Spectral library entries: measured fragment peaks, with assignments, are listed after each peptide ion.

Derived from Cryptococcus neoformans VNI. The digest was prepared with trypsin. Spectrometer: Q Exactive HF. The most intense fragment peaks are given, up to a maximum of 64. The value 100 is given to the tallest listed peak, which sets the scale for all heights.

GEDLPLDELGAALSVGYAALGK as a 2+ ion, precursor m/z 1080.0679
50.274 3
57.925 4
58.157 4
60.405 4
60.494 3
68.791 4
70.066 7 P immonium
71.364 3
71.593 4
72.081 5 V immonium
75.059 4
82.290 3
84.046 3 E-H2O immonium
84.081 4 K-NH3 immonium
86.097 25 L/I immonium
87.871 3
88.138 3
99.382 3
101.829 3
120.081 5
123.621 3
129.102 10 y1-H2O+
147.113 11 y1+
163.239 3
175.118 4
186.124 7 y2-H2O+
187.072 9 b2+
194.463 4
201.123 4 internal LS
204.134 53 y2+
211.143 4 internal LP
215.140 4
221.092 4 internal GY
231.259 3
270.359 4
293.544 4
302.098 100 b3+
302.817 4
317.218 35 y3+
326.170 20 internal DLP
370.161 4
387.188 42 a4+
388.255 31 y4+
397.208 6
415.182 40 b4+
444.698 4
455.214 14 internal EDLP
459.293 25 y5+
466.229 5
483.248 5
494.224 4 b5-H2O+
512.235 9 b5+
568.299 15 internal PLDEL
622.353 5 y6+
625.320 11 b6+
679.377 33 y7+
712.936 5
712.999 8
778.440 5 y8+
865.477 14 y9+
873.480 9
1049.595 5 y11+
1212.650 4
2058.508 4
Match confidence: 99%

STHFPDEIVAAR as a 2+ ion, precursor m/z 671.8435
70.066 5 P immonium
72.082 9 V immonium
84.045 4 E-H2O immonium
84.081 4
86.097 21 L/I immonium
101.072 14
110.072 33 H immonium
120.081 4 F immonium
127.087 22
129.103 9
130.087 3
133.043 3
136.076 11
138.067 7
143.118 3
147.113 12
166.061 6
175.119 10 y1+
185.165 3
186.124 5
189.088 4 b2+
200.103 3
207.113 7
214.119 4
214.154 24
233.166 4
235.108 6
237.123 5
243.110 7
257.140 19 internal HF-CO
261.159 3
264.109 9
265.117 3
268.109 9
271.140 5
282.120 12
285.135 57 internal HF
290.126 8
304.058 3
307.143 6
308.135 19 b3-H2O+
317.193 4 y3+
326.146 100 b3+
363.167 4
414.178 4
416.261 3 y4+
439.231 2
445.220 30 a4+
455.205 5 b4-H2O+
470.208 3
473.215 80 b4+
477.209 4
509.273 4 y9++
541.244 4
577.802 33 y10++
623.305 4
628.321 3 y11++
654.321 4
655.289 3
658.388 8 y6+
662.300 7
865.435 5
870.469 29 y8+
1017.536 2 y9+
Match confidence: 99%

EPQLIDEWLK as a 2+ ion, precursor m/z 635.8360
70.064 3
70.066 28 P immonium
72.081 32
74.061 5
84.045 6 E-H2O immonium
84.081 3 K-NH3 immonium
86.097 81 L/I immonium
101.071 19 Q immonium
102.055 4 a1+
110.071 3
116.071 5
120.081 29
129.102 10 y1-H2O+
130.086 9 y1-NH3+
136.076 9
143.118 9
147.076 3
147.113 29 y1+
157.133 3
159.091 4 W immonium
171.149 3
175.118 5
181.097 6
187.144 20
197.128 6
199.108 6 a2+
201.123 5 internal ID-CO
207.112 5
209.092 14 b2-H2O+
212.668 36
212.681 4
214.155 6 internal QL-CO
215.139 15
226.118 5 internal PQ
228.134 5
229.118 5 internal ID
234.145 3
235.107 5
242.149 3 internal QL
249.159 3
260.196 11 y2+
263.138 4
272.172 3
286.139 4
304.033 3
315.166 4
337.150 100 b3-H2O+
357.176 9
371.239 2
405.212 3
422.239 18
431.155 5 internal DEW
446.275 6 y3+
450.234 31 b4-H2O+
470.261 3 internal QLID
500.281 4
513.785 5 y8-H2O++
544.239 3 internal IDEW
557.308 3 y4-H2O+
563.318 9 b5-H2O+
575.318 7 y4+
599.350 4
690.344 40 y5+
803.429 15 y6+
Match confidence: 99%